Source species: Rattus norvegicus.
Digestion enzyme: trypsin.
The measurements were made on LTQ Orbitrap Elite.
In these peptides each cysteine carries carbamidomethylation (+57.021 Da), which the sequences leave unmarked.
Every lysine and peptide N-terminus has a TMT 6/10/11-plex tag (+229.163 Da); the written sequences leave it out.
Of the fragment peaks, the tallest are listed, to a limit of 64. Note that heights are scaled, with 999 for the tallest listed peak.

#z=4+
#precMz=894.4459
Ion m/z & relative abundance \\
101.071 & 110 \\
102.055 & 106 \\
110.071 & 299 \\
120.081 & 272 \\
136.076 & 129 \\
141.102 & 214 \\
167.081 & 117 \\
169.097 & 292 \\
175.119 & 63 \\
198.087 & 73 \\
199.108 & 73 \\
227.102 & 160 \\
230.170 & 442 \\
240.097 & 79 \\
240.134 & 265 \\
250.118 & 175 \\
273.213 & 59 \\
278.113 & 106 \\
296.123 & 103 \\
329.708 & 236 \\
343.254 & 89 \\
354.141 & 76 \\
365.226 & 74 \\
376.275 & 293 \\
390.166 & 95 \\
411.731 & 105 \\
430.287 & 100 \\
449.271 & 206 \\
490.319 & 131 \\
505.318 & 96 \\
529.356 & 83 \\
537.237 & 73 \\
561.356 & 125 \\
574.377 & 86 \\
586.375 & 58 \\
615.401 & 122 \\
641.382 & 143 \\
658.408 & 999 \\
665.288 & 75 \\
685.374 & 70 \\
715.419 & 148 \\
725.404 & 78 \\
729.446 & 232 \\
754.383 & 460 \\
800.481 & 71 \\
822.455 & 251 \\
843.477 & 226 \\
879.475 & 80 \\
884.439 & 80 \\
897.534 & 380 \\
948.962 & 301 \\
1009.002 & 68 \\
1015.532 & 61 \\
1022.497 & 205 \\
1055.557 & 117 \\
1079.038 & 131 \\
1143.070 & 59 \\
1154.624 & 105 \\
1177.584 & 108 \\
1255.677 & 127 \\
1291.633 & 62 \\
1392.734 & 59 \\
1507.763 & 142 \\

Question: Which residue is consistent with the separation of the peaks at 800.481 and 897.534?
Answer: The residue matching the gap of 97.053 is proline (P), residue mass 97.053.

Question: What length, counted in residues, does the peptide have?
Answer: Length: 28 residues.

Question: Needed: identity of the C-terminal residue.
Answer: Asparagine (N)

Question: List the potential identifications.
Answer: LSVGEQPDVTHDPYEFLQS[Phospho]PEPAAPAKN, probability 99%

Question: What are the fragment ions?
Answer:
490.32 y2
561.36 y3
658.41 y4
329.71 y4++
729.45 y5
365.23 y5++
800.48 y6
897.53 y7
449.27 y7++
343.25 b1
430.29 b2
529.36 b3
586.38 b4
715.42 b5
843.48 b6
1055.56 b8
1154.62 b9
1255.68 b10
1392.73 b11
1507.76 b12
754.38 b12++
884.44 b14++
948.96 b15++
1022.50 b16++
1079.04 b17++
1143.07 b18++
641.38 y4-NH3
1177.58 b19-H3PO4++
141.10 int(PA-CO)
169.10 int(PA)
199.11 int(PE-CO)
227.10 int(PE)
240.13 int(PAA)
354.14 int(THD)
390.17 int(PYE)
537.24 int(PYEF)
665.29 int(PDVTHD)
101.07 imm. Q
102.06 imm. E
110.07 imm. H
120.08 imm. F
136.08 imm. Y
230.17 whole tag

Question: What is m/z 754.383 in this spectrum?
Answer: The signal at m/z 754.383 is annotated b12++: the first 12 residues (LSVGEQPDVTHD), charge 2+.

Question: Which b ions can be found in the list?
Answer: b1, b2, b3, b4, b5, b6, b8, b9, b10, b11, b12, b14, b15, b16, b17 and b18.

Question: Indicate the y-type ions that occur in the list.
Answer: y2, y3, y4, y5, y6 and y7.